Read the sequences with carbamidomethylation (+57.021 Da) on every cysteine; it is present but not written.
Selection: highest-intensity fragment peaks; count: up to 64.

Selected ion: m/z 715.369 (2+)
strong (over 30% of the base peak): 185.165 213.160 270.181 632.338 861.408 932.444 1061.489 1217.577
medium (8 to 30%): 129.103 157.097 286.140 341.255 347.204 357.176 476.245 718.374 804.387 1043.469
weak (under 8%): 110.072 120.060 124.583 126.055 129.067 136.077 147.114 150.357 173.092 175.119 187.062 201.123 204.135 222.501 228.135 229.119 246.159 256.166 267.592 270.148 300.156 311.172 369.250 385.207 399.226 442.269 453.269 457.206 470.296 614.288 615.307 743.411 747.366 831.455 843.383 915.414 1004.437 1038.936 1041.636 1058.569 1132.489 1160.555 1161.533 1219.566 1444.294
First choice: LVGVEAGGDGVETAR [99%]
Chemical formula: C59H100N18O23; Intensity explained: 91%; Backbone bonds with an ion: 12 of 14; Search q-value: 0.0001; Residues the ladder does not order: L1-V2, G10-V11
Ion assignments:
129.067,internal AG
129.103,internal VG-CO
157.097,internal VG
173.092,internal TA
175.119,y1
185.165,a2
201.123,internal VE-CO
213.160,b2
229.119,internal VE
246.159,y2
256.166,internal VGV
270.181,b3
286.140,internal GVE
300.156,internal VEA
341.255,a4
347.204,y3
357.176,internal GVEA
369.250,b4
385.207,internal VGVE
476.245,y4
615.307,y6-NH3
632.338,y6
747.366,y7
804.387,y8
861.408,y9
915.414,y10-NH3
932.444,y10
1043.469,y11-H2O
1061.489,y11
1160.555,y12
1217.577,y13

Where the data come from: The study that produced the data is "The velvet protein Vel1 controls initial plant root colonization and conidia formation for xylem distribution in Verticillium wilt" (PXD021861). Sample from Verticillium dahliae JR2. Sample details: strain: JR2; material: mycelium; medium: potato dextrose medium; time: 72 h growth; extract: GFP-Trap affinity pull-down. The enzyme used for digestion was trypsin. Mass spectrometer: Q Exactive HF. Note that fragments of known charge are reported as if singly charged.